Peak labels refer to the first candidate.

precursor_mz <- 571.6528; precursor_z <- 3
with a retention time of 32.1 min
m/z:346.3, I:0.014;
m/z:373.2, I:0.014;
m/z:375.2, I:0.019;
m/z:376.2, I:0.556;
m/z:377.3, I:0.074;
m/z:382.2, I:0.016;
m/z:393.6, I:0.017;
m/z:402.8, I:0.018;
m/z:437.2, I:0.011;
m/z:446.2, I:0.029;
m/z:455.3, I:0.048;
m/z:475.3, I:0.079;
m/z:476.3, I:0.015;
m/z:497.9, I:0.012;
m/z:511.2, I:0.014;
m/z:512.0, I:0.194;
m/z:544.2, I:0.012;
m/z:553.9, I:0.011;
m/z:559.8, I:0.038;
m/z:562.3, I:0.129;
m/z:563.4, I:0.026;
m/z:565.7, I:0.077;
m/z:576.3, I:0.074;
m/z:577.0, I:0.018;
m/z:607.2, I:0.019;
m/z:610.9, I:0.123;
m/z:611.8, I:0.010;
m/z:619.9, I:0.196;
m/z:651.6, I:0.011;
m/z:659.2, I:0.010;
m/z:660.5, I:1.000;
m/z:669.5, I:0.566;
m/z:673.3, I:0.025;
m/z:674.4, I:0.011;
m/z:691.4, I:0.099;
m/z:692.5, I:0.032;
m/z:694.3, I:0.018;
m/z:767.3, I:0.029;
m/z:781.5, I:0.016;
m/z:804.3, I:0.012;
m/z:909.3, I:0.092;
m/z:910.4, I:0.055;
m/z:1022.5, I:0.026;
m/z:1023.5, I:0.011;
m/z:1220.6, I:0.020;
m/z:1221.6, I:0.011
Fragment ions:
m/z 376.2: y1 +K[+229.1629]
m/z 475.3: y2 +V
m/z 562.3: y3 +S
m/z 691.4: y4 +E
m/z 909.3: b6
m/z 455.3: b6++
m/z 1022.5: b7 +I
m/z 512.0: b7++
m/z 576.3: b8++ +E
m/z 619.9: b9++ +S
m/z 669.5: b10++ +V
m/z 673.3: y4-H2O
m/z 446.2: b6-H2O++
m/z 1220.6: b9-H2O
m/z 610.9: b9-H2O++
m/z 660.5: b10-H2O++
m/z 565.7: precursor-H2O+++
m/z 377.3: y1 isotope
m/z 476.3: y2 isotope
m/z 563.4: y3 isotope
m/z 674.4: y4-H2O isotope
m/z 692.5: y4 isotope
m/z 910.4: b6 isotope
m/z 1023.5: b7 isotope
Sequences that fit: {"[+229.1629]-TFESSQIESVK[+229.1629]": "almost certain"}
Modifications: a TMT 6/10/11-plex tag on the N-terminus and a TMT 6/10/11-plex tag on K11; Molecular formula: C70[13C]8H127N15[15N]2O25; Theoretical neutral mass: 1711.9398 Da; Precursor mass error: -1.9 ppm; Backbone bonds with an ion: 5 of 10; Protein match: Zinc finger CCCH domain-containing protein 13 (ZC3H13, Q5T200); Residues: 1378-1388; Taxon: Homo sapiens; Observed mass: 1711.937 Da; Stretches of unproven order: T1-Q6

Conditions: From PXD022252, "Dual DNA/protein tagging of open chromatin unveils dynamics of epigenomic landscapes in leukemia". Source organism: Homo sapiens. The study introduces iDAPT, a combined transposase/peroxidase method that tags DNA and proteins at accessible chromatin, and uses iDAPT-MS to identify proteins bound to open chromatin. It was applied to human leukemia cell lines, including granulocytic differentiation of acute promyelocytic leukemia cells. Conditions are multiplexed by TMT labelling within each run. The sample: material: nuclear lysate; extract: streptavidin enrichment of biotin-tagged chromatin proteins. Digestion of the proteins employed trypsin. Mass spectrometer LTQ Orbitrap, fragmentation CID. Fragment tolerance: 0.5 m/z.